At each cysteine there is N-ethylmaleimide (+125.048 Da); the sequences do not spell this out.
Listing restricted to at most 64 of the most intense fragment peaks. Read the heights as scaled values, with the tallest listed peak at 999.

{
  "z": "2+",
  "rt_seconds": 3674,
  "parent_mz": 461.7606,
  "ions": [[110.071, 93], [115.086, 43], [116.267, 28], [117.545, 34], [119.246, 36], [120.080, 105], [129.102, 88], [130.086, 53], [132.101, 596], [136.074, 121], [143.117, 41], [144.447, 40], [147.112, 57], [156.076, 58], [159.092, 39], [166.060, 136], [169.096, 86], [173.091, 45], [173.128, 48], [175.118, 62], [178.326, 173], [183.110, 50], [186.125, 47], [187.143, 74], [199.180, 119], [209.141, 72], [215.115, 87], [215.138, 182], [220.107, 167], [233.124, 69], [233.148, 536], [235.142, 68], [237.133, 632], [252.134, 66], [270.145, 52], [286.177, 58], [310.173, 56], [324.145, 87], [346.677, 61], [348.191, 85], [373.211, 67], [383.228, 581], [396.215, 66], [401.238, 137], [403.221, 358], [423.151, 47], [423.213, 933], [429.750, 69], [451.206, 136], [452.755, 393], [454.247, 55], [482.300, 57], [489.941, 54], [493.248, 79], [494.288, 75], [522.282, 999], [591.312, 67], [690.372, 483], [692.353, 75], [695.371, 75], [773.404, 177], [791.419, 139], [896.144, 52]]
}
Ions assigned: 110.071 is H immonium | 132.101 is y1 | 159.092 is W immonium | 169.096 is int. PA | 173.091 is int. AT | 209.141 is a2 | 215.138 is y2-H2O | 233.148 is y2 | 237.133 is b2 | 252.134 is int. PAT-H2O | 270.145 is int. PAT | 286.177 is y3-H2O | 310.173 is b5++ | 324.145 is int. HW | 383.228 is y4-H2O | 396.215 is b7++ | 401.238 is y4 | 403.221 is y7-H2O++ | 423.213 is b3 | 452.755 is precursor-H2O++ | 454.247 is int. WVPA | 482.300 is y5-H2O | 494.288 is a4 | 522.282 is b4 | 690.372 is b6 | 773.404 is b7-H2O | 791.419 is b7
Plausible peptides:
1. VHWVPATL (prob. 0.99)
Chemical formula: C45H67N11O10; Calculated mass: 921.5072 Da; Explained intensity: 73%; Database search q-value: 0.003; Cleavage: one end was not made by the enzyme

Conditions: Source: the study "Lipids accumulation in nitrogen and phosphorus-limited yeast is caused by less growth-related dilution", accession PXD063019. The study covers Yarrowia lipolytica and Rhodotorula toruloides. Sample conditions: strain: IFO0880; material: cells; method: label-free data-dependent acquisition, Orbitrap Fusion Lumos. Proteins were cut into peptides with trypsin. Spectra were acquired by HCD fragmentation.